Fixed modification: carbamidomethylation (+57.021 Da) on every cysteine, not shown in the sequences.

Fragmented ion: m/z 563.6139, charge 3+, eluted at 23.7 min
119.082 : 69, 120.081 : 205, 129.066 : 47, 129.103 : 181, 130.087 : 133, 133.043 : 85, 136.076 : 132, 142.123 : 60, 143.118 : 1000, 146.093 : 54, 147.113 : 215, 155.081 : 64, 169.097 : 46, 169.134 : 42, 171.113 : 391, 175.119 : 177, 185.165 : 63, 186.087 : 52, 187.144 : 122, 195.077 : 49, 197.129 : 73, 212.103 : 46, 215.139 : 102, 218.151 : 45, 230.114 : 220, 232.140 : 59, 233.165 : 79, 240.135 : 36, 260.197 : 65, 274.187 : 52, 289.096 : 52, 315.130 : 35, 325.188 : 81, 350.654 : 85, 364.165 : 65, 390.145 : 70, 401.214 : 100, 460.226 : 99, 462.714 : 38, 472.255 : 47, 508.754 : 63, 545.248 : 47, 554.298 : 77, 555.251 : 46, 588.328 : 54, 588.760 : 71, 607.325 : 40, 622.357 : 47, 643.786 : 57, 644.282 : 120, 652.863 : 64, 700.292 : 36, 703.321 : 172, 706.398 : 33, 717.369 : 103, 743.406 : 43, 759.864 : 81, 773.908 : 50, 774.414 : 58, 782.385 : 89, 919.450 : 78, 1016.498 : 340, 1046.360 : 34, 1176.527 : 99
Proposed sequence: AVITQCPHCFNTIK
Confidence: 99%
Molecular formula: C73H117N21O21S2 | Precursor error: +1.4 ppm | Intensity explained: 64% | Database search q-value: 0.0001 | Protein match: Iron-sulfur cluster binding protein (MXAN_0286, Q1DFK7) | Species: Myxococcus xanthus
What each peak is: F immonium = 120.081, y1-H2O = 129.103, y1-NH3 = 130.087, C(cam) immonium = 133.043, a2 = 143.118, y1 = 147.113, b2 = 171.113, internal-IT-CO = 187.144, internal-IT-H2O = 197.129, internal-TQ-H2O = 212.103, internal-IT = 215.139, internal-TQ = 230.114, y2 = 260.197, internal-QC = 289.096, internal-TQC = 390.145, y7^2+ = 460.226, y8^2+ = 508.754, y5 = 622.357, y10-H2O^2+ = 643.786, y10-NH3^2+ = 644.282, y11^2+ = 703.321, y12^2+ = 759.864, y6 = 782.385, y7 = 919.450, y8 = 1016.498, y9 = 1176.527

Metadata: The material is from Myxococcus xanthus DK 1622. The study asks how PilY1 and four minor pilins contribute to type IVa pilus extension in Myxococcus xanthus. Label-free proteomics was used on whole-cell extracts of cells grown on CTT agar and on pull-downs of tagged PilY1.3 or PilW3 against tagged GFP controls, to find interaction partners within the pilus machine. Recorded for this sample: strain: DK1622 derivative. The protein sample was treated with trypsin for digestion. Spectrometer: Q Exactive.